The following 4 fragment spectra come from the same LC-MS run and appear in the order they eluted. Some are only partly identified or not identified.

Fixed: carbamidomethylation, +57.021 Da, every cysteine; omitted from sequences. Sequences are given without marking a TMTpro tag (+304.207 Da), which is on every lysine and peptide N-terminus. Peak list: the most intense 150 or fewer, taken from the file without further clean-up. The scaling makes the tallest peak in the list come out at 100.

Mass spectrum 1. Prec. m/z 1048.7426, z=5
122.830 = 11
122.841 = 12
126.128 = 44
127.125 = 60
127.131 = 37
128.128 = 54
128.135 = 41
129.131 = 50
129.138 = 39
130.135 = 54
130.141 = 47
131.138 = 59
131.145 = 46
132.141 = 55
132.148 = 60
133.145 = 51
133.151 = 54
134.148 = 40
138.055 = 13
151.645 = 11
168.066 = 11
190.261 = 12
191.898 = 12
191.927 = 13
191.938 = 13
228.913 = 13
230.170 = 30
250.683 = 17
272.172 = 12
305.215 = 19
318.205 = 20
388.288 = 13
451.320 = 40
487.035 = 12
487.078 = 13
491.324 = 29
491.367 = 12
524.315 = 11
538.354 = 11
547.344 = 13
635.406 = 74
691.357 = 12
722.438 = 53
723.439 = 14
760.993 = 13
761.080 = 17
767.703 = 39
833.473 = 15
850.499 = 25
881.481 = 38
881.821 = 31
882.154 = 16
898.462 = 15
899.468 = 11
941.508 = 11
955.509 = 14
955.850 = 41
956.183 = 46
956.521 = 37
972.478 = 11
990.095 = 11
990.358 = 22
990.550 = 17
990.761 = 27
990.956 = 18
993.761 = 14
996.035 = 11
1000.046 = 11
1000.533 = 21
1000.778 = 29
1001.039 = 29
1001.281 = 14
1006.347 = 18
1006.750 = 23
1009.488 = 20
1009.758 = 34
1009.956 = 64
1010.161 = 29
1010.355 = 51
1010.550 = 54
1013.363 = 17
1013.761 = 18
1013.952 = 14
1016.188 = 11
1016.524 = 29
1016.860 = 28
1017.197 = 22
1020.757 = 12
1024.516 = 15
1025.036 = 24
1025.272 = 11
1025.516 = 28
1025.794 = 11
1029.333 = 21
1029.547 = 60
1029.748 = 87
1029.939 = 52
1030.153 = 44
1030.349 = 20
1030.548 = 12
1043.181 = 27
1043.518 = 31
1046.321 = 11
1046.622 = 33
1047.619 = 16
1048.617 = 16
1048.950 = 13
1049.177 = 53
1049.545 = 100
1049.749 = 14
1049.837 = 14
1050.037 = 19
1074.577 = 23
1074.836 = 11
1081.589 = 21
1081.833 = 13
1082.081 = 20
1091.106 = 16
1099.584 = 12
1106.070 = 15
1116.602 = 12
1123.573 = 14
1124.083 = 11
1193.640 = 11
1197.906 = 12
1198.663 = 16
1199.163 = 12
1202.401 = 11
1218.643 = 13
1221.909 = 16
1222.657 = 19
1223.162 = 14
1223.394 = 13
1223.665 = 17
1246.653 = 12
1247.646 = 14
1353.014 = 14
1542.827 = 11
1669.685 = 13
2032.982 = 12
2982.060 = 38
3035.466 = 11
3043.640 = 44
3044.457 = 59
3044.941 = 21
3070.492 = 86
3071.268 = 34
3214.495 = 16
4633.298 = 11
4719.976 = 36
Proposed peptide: LEQEQEGEKDIATEKPGS[Phospho]PVKST[Phospho]PAS[Phospho]PVQSPSK (prob. 0.35); else LEQEQEGEKDIATEKPGS[Phospho]PVKS[Phospho]TPAS[Phospho]PVQSPSK (prob. 0.15); else LEQEQEGEKDIATEKPGSPVKS[Phospho]T[Phospho]PAS[Phospho]PVQSPSK (prob. 0.10); else LEQEQEGEKDIAT[Phospho]EKPGS[Phospho]PVKSTPAS[Phospho]PVQSPSK (prob. 0.10)
Too few site-determining ions to place the modification firmly.
Precursor neutral mass: 5238.677 Da
Peak labels (best match):
126.128 → tag reporter
127.125 → tag reporter
127.131 → tag reporter
128.128 → tag reporter
128.135 → tag reporter
129.131 → tag reporter
129.138 → tag reporter
130.135 → tag reporter
130.141 → tag reporter
131.138 → tag reporter
131.145 → tag reporter
132.141 → tag reporter
132.148 → tag reporter
133.145 → tag reporter
133.151 → tag reporter
134.148 → tag reporter
305.215 → cleaved tag
318.205 → y3 2+
451.320 → y1
538.354 → y2
547.344 → b2
635.406 → y3
691.357 → y10 2+
722.438 → y4
723.439 → y4 isotope
833.473 → y5-NH3
850.499 → y5
1046.622 → y7
1047.619 → y7 isotope
1048.617 → y7 2nd isotope

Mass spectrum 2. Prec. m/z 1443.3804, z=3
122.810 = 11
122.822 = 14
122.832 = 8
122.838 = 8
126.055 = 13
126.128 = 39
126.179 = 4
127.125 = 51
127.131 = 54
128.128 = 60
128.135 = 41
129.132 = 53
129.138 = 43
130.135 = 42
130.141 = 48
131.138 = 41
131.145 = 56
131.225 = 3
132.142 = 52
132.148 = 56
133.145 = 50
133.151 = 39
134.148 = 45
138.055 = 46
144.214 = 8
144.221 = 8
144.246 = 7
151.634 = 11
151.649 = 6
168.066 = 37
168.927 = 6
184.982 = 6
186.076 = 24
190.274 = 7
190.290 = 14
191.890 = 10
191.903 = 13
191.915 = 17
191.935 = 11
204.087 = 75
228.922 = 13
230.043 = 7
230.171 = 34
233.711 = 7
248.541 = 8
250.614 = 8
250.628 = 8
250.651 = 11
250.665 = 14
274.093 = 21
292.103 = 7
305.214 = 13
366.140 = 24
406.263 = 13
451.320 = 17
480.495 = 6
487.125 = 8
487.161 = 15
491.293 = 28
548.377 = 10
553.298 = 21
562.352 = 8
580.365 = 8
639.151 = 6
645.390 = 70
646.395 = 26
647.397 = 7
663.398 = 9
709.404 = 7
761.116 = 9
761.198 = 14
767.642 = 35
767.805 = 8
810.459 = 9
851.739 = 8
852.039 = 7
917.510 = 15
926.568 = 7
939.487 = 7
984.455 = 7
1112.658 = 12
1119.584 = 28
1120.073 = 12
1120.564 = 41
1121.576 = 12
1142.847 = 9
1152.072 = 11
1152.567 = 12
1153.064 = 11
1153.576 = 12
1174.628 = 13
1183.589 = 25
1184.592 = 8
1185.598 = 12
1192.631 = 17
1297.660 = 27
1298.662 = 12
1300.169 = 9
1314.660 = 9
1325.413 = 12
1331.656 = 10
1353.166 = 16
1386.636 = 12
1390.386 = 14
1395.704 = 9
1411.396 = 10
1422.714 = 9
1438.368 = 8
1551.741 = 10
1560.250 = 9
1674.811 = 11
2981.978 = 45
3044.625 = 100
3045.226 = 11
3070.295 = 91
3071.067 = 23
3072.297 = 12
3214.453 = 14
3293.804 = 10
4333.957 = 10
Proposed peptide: TVGT[Phospho]PIASVPGSTNTGTVPGSEKDSDPM[Oxidation]ETEEK picked at isotope +1 (prob. 0.55); else TVGTPIAS[Phospho]VPGSTNTGTVPGSEKDSDPM[Oxidation]ETEEK picked at isotope +1 (prob. 0.20); else TVGTPIAS[Phospho]VPGSTN[Deamidated]TGTVPGSEKDSDPM[Oxidation]ETEEK (prob. 0.10)
Precursor neutral mass: 4327.119 Da (M+1 peak)
Peak labels (best match):
126.128 → tag reporter
127.125 → tag reporter
127.131 → tag reporter
128.128 → tag reporter
128.135 → tag reporter
129.132 → tag reporter
129.138 → tag reporter
130.135 → tag reporter
130.141 → tag reporter
131.138 → tag reporter
131.145 → tag reporter
132.142 → tag reporter
132.148 → tag reporter
133.145 → tag reporter
133.151 → tag reporter
134.148 → tag reporter
305.214 → cleaved tag
406.263 → b1
451.320 → y1
562.352 → b3
580.365 → y2
645.390 → b4-H3PO4
646.395 → b4-H3PO4 isotope
647.397 → b4-H3PO4 2nd isotope
709.404 → y3
810.459 → y4
926.568 → b7-H3PO4
939.487 → y5
1112.658 → b9-H3PO4
1119.584 → y7-CH4SO
1120.073 → y15-CH4SO 2+
1152.072 → y15 2+
1152.567 → y15 2+ isotope
1153.064 → y15 2+ 2nd isotope
1153.576 → y15 2+ 3rd isotope
1183.589 → y7
1184.592 → y7 isotope
1192.631 → b9-H2O

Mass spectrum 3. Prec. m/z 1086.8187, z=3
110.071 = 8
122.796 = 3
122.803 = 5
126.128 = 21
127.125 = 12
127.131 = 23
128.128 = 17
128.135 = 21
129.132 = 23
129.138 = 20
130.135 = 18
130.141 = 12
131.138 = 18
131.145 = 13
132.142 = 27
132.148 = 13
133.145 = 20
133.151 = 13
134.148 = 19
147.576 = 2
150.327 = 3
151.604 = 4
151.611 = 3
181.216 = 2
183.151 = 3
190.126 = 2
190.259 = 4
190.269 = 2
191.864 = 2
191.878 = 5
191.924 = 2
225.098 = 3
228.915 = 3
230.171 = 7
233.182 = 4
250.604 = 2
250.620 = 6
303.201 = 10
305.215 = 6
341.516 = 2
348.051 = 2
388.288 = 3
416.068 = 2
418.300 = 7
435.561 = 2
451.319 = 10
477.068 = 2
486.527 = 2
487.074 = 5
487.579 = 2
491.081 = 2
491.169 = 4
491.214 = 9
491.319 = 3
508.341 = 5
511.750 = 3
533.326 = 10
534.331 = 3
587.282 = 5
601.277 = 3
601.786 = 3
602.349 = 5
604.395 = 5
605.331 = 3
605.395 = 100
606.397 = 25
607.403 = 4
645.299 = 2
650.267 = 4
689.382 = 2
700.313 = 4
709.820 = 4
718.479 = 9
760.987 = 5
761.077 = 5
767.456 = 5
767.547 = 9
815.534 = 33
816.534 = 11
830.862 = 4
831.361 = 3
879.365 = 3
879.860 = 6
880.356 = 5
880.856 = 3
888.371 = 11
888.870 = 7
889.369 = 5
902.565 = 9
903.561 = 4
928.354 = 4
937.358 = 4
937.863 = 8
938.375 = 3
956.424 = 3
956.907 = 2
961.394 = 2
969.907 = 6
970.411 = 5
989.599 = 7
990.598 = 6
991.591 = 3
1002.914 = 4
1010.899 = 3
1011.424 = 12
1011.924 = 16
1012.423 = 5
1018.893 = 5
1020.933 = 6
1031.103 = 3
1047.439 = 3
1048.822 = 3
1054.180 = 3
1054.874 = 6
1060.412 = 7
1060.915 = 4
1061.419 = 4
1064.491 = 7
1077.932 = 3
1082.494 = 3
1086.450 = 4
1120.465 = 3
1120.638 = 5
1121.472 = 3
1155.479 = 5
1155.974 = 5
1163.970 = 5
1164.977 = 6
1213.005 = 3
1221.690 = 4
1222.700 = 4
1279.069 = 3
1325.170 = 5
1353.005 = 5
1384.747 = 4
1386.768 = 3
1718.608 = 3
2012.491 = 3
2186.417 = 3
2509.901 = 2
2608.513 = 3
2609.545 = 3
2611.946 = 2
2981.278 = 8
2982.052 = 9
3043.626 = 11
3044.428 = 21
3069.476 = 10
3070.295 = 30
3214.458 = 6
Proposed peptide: LDS[Phospho]SEMDHSENEDYTMSSPLPGK picked at isotope +1 (prob. 0.85); else LDSS[Phospho]EMDHSENEDYTMSSPLPGK picked at isotope +1 (prob. 0.10)
Too few site-determining ions to place the modification firmly.
Monoisotopic mass: 3256.4438 Da
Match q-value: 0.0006
Precursor neutral mass: 3257.434 Da (M+1 peak)
Peak labels (best match):
110.071 → immonium H
126.128 → tag reporter
127.125 → tag reporter
127.131 → tag reporter
128.128 → tag reporter
128.135 → tag reporter
129.132 → tag reporter
129.138 → tag reporter
130.135 → tag reporter
130.141 → tag reporter
131.138 → tag reporter
131.145 → tag reporter
132.142 → tag reporter
132.148 → tag reporter
133.145 → tag reporter
133.151 → tag reporter
134.148 → tag reporter
225.098 → int. HS
303.201 → y3 2+
305.215 → cleaved tag
418.300 → b1
451.319 → y1
491.319 → y2-NH3
508.341 → y2
533.326 → b2
534.331 → b2 isotope
601.277 → b8-H3PO4 2+
602.349 → b3-H3PO4
605.395 → y3
606.397 → y3 isotope
607.403 → y3 2nd isotope
650.267 → b8 2+
689.382 → b4-H3PO4
718.479 → y4
815.534 → y5
816.534 → y5 isotope
830.862 → b12-H3PO4 2+
831.361 → b12-H3PO4 2+ isotope
888.371 → b13-H3PO4 2+
888.870 → b13-H3PO4 2+ isotope
889.369 → b13-H3PO4 2+ 2nd isotope
902.565 → y6
928.354 → b13-H2O 2+
937.358 → b13 2+
937.863 → b13 2+ isotope
969.907 → b14-H3PO4 2+
970.411 → b14-H3PO4 2+ isotope
989.599 → y7
990.598 → y7 isotope
1018.893 → b14 2+
1047.439 → b6
1060.412 → b15-H2O 2+
1060.915 → b15-H2O 2+ isotope
1061.419 → b15-H2O 2+ 2nd isotope
1064.491 → b7-H3PO4
1120.638 → y8
1221.690 → y9
1222.700 → y9 isotope
1384.747 → y10

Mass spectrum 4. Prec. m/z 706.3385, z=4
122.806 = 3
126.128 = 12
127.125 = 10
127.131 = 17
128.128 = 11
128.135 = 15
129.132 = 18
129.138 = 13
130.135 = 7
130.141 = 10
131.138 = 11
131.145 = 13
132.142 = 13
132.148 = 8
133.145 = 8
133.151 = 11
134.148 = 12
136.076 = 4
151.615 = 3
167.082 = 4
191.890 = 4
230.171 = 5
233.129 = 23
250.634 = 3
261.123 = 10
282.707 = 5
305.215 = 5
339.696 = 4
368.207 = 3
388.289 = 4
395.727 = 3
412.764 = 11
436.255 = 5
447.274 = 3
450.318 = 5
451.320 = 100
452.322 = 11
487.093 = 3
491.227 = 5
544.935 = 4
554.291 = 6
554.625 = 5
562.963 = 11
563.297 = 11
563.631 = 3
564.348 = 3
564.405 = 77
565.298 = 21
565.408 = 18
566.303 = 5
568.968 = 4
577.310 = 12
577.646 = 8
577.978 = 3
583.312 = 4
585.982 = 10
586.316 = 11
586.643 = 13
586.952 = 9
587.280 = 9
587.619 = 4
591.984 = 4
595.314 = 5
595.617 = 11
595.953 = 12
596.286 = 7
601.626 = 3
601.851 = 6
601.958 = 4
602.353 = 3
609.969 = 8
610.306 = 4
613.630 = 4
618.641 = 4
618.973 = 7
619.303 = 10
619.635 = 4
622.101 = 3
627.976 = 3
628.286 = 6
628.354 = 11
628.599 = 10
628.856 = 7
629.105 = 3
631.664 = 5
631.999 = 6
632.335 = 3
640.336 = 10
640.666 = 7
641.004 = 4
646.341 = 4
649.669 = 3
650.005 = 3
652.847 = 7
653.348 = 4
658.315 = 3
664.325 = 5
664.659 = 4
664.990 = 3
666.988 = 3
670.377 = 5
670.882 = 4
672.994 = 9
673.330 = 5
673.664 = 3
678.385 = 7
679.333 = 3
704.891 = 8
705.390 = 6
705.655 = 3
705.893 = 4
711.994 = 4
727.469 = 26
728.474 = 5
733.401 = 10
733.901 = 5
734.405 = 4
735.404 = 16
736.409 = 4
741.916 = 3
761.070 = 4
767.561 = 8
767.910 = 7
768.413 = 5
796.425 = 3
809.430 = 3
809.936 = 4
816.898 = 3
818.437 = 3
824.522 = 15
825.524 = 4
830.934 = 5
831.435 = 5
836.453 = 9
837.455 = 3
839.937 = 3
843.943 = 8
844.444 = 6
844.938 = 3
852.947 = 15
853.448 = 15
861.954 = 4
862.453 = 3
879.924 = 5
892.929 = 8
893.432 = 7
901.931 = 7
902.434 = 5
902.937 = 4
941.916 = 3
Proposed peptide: MELGTPLRHS[Phospho]GS[Phospho]TS[Phospho]PYLK (prob. 0.90); else MELGTPLRHS[Phospho]GST[Phospho]S[Phospho]PYLK (prob. 0.05)
Too few site-determining ions to place the modification firmly.
Monoisotopic mass: 2821.3173 Da
Error: +2.7 ppm
Precursor neutral mass: 2821.325 Da
Peak labels (best match):
126.128 → tag reporter
127.125 → tag reporter
127.131 → tag reporter
128.128 → tag reporter
128.135 → tag reporter
129.132 → tag reporter
129.138 → tag reporter
130.135 → tag reporter
130.141 → tag reporter
131.138 → tag reporter
131.145 → tag reporter
132.142 → tag reporter
132.148 → tag reporter
133.145 → tag reporter
133.151 → tag reporter
134.148 → tag reporter
136.076 → immonium Y
233.129 → int. PY-CO
261.123 → int. PY
282.707 → y2 2+
305.215 → cleaved tag
412.764 → y4 2+
436.255 → b1
447.274 → y5-H3PO4 2+
451.320 → y1
452.322 → y1 isotope
564.405 → y2
565.298 → b2
565.408 → y2 isotope
566.303 → b2 isotope
601.851 → b8 2+
602.353 → b8 2+ isotope
670.377 → b9 2+
670.882 → b9 2+ isotope
678.385 → b3
727.469 → y3
728.474 → y3 isotope
733.401 → b11-H3PO4 2+
733.901 → b11-H3PO4 2+ isotope
734.405 → b11-H3PO4 2+ 2nd isotope
735.404 → b4
736.409 → b4 isotope
816.898 → b12-H3PO4 2+
818.437 → b5-H2O
824.522 → y4
825.524 → y4 isotope
836.453 → b5
837.455 → b5 isotope

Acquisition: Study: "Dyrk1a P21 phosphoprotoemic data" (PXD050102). Source organism: Mus musculus. The study characterises knock-in mice carrying a human autism-linked Dyrk1a frameshift mutation (I48K) and tests whether early chronic lithium treatment rescues their phenotypes. Whole-brain phospho-proteomes were compared between wild-type and mutant mice, vehicle- or lithium-treated, at postnatal day 21. Only two fraction runs are deposited, so each run likely holds several conditions. Whole brains snap-frozen, trypsin-digested, fractionated by solid-phase extraction; phosphopeptides enriched by site-specific antibody immunoaffinity (protein A beads); LC-MS/MS on Orbitrap Fusion. Recorded for this sample: material: whole brain; time: postnatal day 21; extract: phosphopeptide immunoaffinity enrichment. Proteolytic enzyme: trypsin. For these measurements the instrument was Orbitrap Fusion and fragmentation was done by HCD.